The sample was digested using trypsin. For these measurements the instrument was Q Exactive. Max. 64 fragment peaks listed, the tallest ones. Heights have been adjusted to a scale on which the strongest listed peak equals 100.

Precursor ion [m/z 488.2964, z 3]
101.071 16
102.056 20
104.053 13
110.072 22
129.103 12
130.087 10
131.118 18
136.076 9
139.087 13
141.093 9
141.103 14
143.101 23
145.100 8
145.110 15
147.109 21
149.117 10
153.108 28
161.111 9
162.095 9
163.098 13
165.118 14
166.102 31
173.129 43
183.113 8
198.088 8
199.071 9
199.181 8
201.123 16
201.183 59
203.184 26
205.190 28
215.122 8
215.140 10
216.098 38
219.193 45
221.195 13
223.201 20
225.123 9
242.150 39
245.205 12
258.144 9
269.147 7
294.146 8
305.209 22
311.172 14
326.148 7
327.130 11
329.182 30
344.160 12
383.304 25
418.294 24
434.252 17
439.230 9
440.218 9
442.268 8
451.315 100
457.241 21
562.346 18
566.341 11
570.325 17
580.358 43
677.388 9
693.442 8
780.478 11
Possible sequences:
- LQSQLLSLEK[+304.2054] - tentative
- LQSQLLSIEK[+304.2054] - tentative
Explained peaks (top candidate): 101.071 = Q immonium, 102.056 = E immonium, 225.123 = b(2)-NH3, 242.150 = b(2), 311.172 = b(3)-H2O, 329.182 = b(3), 439.230 = b(4)-H2O, 440.218 = b(4)-NH3, 442.268 = internal-SQLL, 451.315 = y(1), 457.241 = b(4), 562.346 = y(2)-H2O, 570.325 = b(5), 580.358 = y(2), 693.442 = y(3), 780.478 = y(4)